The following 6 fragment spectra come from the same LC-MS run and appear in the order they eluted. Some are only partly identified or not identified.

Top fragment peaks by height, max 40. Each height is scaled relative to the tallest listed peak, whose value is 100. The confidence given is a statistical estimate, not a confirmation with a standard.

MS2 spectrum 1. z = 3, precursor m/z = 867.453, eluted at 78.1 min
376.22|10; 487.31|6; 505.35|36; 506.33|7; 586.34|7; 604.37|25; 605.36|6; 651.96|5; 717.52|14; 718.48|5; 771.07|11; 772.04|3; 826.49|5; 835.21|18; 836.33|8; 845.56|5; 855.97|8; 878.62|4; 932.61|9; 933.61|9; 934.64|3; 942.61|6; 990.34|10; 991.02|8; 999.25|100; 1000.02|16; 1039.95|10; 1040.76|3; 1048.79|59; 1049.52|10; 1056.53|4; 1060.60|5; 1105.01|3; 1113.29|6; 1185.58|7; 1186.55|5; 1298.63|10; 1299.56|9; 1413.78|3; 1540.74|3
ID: (tmt)-EAASILQELQVETYGSM(ox)EK(tmt)
Probability: 0.20
Close rivals: (tmt)-DRIVNTQEQLN(deam)HRWQQFR selected as M+2 - 0.10; (tmt)-DRIVNTQEQLNHRWQQ(deam)FR selected as M+2 - 0.05; (tmt)-DRIVNTQEQLNHRWQ(deam)QFR selected as M+2 - 0.05
Observed mass: 2599.337 Da
Fragment assignments (top candidate):
376.22|10 = y(1); 487.31|6 = y(2)-H2O; 505.35|36 = y(2); 506.33|7 = y(2) isotope; 586.34|7 = unassigned; 604.37|25 = unassigned; 605.36|6 = unassigned; 651.96|5 = unassigned; 717.52|14 = unassigned; 718.48|5 = unassigned; 771.07|11 = b(12)++; 772.04|3 = unassigned; 826.49|5 = unassigned; 835.21|18 = unassigned; 836.33|8 = unassigned; 845.56|5 = unassigned; 855.97|8 = unassigned; 878.62|4 = unassigned; 932.61|9 = unassigned; 933.61|9 = unassigned; 934.64|3 = unassigned; 942.61|6 = b(7); 990.34|10 = unassigned; 991.02|8 = unassigned; 999.25|100 = unassigned; 1000.02|16 = unassigned; 1039.95|10 = b(17)-H2O++ or b(17)-NH3++; 1040.76|3 = unassigned; 1048.79|59 = b(17)++; 1049.52|10 = unassigned; 1056.53|4 = unassigned; 1060.60|5 = y(7); 1105.01|3 = unassigned; 1113.29|6 = unassigned; 1185.58|7 = unassigned; 1186.55|5 = unassigned; 1298.63|10 = unassigned; 1299.56|9 = unassigned; 1413.78|3 = unassigned; 1540.74|3 = b(12)

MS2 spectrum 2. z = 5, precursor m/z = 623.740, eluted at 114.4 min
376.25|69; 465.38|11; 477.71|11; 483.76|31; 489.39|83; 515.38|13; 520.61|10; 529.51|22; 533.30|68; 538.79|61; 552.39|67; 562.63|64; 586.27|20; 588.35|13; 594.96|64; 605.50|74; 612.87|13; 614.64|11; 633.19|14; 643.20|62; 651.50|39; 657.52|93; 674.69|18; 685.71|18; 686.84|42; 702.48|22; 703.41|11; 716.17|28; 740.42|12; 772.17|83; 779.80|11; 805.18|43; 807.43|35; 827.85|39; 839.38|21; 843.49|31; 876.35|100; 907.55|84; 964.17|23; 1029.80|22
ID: (tmt)-K(tmt)NPGVGN(deam)GDDEAAELMQQVNVLK(tmt)
Probability: 0.85
Close rivals: (tmt)-K(tmt)N(deam)PGVGNGDDEAAELMQQVNVLK(tmt) - 0.10
The fragments leave the site open.
Observed mass: 3113.664 Da
Fragment assignments (top candidate):
376.25|69 = y(1); 465.38|11 = y(6)++; 477.71|11 = unassigned; 483.76|31 = unassigned; 489.39|83 = y(2); 515.38|13 = unassigned; 520.61|10 = unassigned; 529.51|22 = y(7)++; 533.30|68 = unassigned; 538.79|61 = unassigned; 552.39|67 = unassigned; 562.63|64 = unassigned; 586.27|20 = unassigned; 588.35|13 = y(3); 594.96|64 = y(8)++; 605.50|74 = unassigned; 612.87|13 = unassigned; 614.64|11 = unassigned; 633.19|14 = unassigned; 643.20|62 = unassigned; 651.50|39 = y(9)++; 657.52|93 = unassigned; 674.69|18 = unassigned; 685.71|18 = unassigned; 686.84|42 = unassigned; 702.48|22 = y(4); 703.41|11 = y(4) isotope; 716.17|28 = y(10)++; 740.42|12 = unassigned; 772.17|83 = b(11)++; 779.80|11 = unassigned; 805.18|43 = unassigned; 807.43|35 = b(12)++; 827.85|39 = unassigned; 839.38|21 = unassigned; 843.49|31 = unassigned; 876.35|100 = unassigned; 907.55|84 = b(14)++; 964.17|23 = b(15)++; 1029.80|22 = b(16)++

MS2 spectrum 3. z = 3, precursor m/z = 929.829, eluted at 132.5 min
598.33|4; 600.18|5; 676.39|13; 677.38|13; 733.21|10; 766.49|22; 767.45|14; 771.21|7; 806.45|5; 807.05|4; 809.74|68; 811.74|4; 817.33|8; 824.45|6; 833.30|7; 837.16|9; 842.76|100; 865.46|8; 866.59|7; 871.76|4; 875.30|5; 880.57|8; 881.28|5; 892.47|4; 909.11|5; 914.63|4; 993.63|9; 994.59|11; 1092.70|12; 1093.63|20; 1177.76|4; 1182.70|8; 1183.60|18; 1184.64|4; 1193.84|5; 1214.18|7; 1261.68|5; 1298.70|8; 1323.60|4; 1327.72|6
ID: (tmt)-GDTANEIGQVLHFENVK(tmt)DVPF
Probability: 0.60
Observed mass: 2786.465 Da
Fragment assignments:
598.33|4 = unassigned; 600.18|5 = unassigned; 676.39|13 = unassigned; 677.38|13 = unassigned; 733.21|10 = unassigned; 766.49|22 = unassigned; 767.45|14 = unassigned; 771.21|7 = unassigned; 806.45|5 = b(13)++; 807.05|4 = unassigned; 809.74|68 = b(18)+++; 811.74|4 = unassigned; 817.33|8 = b(6); 824.45|6 = unassigned; 833.30|7 = unassigned; 837.16|9 = y(12)++; 842.76|100 = b(19)+++; 865.46|8 = unassigned; 866.59|7 = unassigned; 871.76|4 = unassigned; 875.30|5 = unassigned; 880.57|8 = unassigned; 881.28|5 = unassigned; 892.47|4 = unassigned; 909.11|5 = unassigned; 914.63|4 = unassigned; 993.63|9 = unassigned; 994.59|11 = unassigned; 1092.70|12 = unassigned; 1093.63|20 = unassigned; 1177.76|4 = unassigned; 1182.70|8 = unassigned; 1183.60|18 = unassigned; 1184.64|4 = unassigned; 1193.84|5 = y(19)++; 1214.18|7 = unassigned; 1261.68|5 = unassigned; 1298.70|8 = unassigned; 1323.60|4 = y(9); 1327.72|6 = b(11)

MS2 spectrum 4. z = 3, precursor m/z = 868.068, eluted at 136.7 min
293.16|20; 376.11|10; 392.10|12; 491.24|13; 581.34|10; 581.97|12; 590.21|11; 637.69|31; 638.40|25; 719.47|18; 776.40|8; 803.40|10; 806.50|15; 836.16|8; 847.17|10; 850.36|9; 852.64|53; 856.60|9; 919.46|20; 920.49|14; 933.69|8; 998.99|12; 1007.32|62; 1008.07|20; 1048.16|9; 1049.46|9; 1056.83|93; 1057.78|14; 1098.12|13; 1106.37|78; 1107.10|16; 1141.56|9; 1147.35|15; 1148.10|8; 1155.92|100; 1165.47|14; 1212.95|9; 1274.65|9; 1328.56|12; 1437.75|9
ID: (tmt)-EANFDINQLYDC(cam)NWVVVNC(cam)
Probability: 0.90
Observed mass: 2601.182 Da
Specificity: one end was not made by the enzyme
Fragment assignments:
293.16|20 = y(2); 376.11|10 = unassigned; 392.10|12 = y(3); 491.24|13 = y(4); 581.34|10 = b(8)++; 581.97|12 = unassigned; 590.21|11 = y(5); 637.69|31 = b(9)++; 638.40|25 = unassigned; 719.47|18 = b(10)++; 776.40|8 = y(6); 803.40|10 = unassigned; 806.50|15 = b(5); 836.16|8 = unassigned; 847.17|10 = unassigned; 850.36|9 = unassigned; 852.64|53 = unassigned; 856.60|9 = unassigned; 919.46|20 = b(6); 920.49|14 = b(6) isotope; 933.69|8 = unassigned; 998.99|12 = unassigned; 1007.32|62 = b(14)++; 1008.07|20 = unassigned; 1048.16|9 = unassigned; 1049.46|9 = unassigned; 1056.83|93 = b(15)++; 1057.78|14 = unassigned; 1098.12|13 = unassigned; 1106.37|78 = b(16)++; 1107.10|16 = unassigned; 1141.56|9 = unassigned; 1147.35|15 = unassigned; 1148.10|8 = unassigned; 1155.92|100 = b(17)++; 1165.47|14 = y(9); 1212.95|9 = b(18)++; 1274.65|9 = b(9); 1328.56|12 = y(10); 1437.75|9 = b(10)

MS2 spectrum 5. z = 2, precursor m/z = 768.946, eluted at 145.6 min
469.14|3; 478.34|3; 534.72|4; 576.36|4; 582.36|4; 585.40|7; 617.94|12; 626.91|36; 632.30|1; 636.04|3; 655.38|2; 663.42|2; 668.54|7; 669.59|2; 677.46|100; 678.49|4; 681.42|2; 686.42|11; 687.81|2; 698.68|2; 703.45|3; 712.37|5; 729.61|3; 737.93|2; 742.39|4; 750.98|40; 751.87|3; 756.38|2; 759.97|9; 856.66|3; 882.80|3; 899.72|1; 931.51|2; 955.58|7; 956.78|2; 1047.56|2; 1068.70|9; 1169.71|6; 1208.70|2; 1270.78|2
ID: (tmt)-VTQALNVLTTTF
Probability: 0.90
Observed mass: 1535.877 Da
Specificity: one end was not made by the enzyme
Fragment assignments:
469.14|3 = y(4); 478.34|3 = unassigned; 534.72|4 = unassigned; 576.36|4 = unassigned; 582.36|4 = y(5); 585.40|7 = unassigned; 617.94|12 = unassigned; 626.91|36 = unassigned; 632.30|1 = unassigned; 636.04|3 = unassigned; 655.38|2 = unassigned; 663.42|2 = y(6)-H2O; 668.54|7 = unassigned; 669.59|2 = unassigned; 677.46|100 = unassigned; 678.49|4 = unassigned; 681.42|2 = unassigned; 686.42|11 = unassigned; 687.81|2 = unassigned; 698.68|2 = unassigned; 703.45|3 = unassigned; 712.37|5 = unassigned; 729.61|3 = unassigned; 737.93|2 = unassigned; 742.39|4 = b(5); 750.98|40 = unassigned; 751.87|3 = unassigned; 756.38|2 = unassigned; 759.97|9 = prec-H2O++; 856.66|3 = b(6); 882.80|3 = unassigned; 899.72|1 = unassigned; 931.51|2 = unassigned; 955.58|7 = b(7); 956.78|2 = b(7) isotope; 1047.56|2 = unassigned; 1068.70|9 = b(8); 1169.71|6 = b(9); 1208.70|2 = unassigned; 1270.78|2 = b(10)

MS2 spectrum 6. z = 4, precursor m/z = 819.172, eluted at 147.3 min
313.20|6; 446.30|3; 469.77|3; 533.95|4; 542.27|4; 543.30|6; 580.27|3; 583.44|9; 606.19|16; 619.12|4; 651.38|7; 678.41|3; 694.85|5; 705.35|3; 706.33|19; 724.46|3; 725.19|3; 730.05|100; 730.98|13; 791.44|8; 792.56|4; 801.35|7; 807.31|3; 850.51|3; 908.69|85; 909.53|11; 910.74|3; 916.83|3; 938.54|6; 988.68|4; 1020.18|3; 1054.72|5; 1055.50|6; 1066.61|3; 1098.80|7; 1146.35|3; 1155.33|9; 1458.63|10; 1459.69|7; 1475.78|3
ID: (tmt)-AFTELFQVAC(triox)AK(tmt)PPPLGLC(cam)DYPSSR
Probability: 0.40
Observed mass: 3272.659 Da
Fragment assignments:
313.20|6 = unassigned; 446.30|3 = y(4); 469.77|3 = unassigned; 533.95|4 = unassigned; 542.27|4 = unassigned; 543.30|6 = unassigned; 580.27|3 = unassigned; 583.44|9 = b(8)++; 606.19|16 = y(14)+++; 619.12|4 = unassigned; 651.38|7 = unassigned; 678.41|3 = b(4); 694.85|5 = unassigned; 705.35|3 = unassigned; 706.33|19 = y(6)-H2O; 724.46|3 = y(6); 725.19|3 = unassigned; 730.05|100 = y(13)++; 730.98|13 = unassigned; 791.44|8 = b(5); 792.56|4 = b(5) isotope; 801.35|7 = unassigned; 807.31|3 = unassigned; 850.51|3 = unassigned; 908.69|85 = y(14)++ or b(12)++; 909.53|11 = unassigned; 910.74|3 = unassigned; 916.83|3 = unassigned; 938.54|6 = b(6); 988.68|4 = unassigned; 1020.18|3 = unassigned; 1054.72|5 = unassigned; 1055.50|6 = unassigned; 1066.61|3 = b(7); 1098.80|7 = unassigned; 1146.35|3 = unassigned; 1155.33|9 = unassigned; 1458.63|10 = y(13) or b(11); 1459.69|7 = unassigned; 1475.78|3 = unassigned

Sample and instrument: Biological source: Homo sapiens. The digestion used trypsin. Acquisition details: instrument Orbitrap Fusion Lumos, fragmentation CID. The fragment scans are low resolution (about ±0.5 m/z).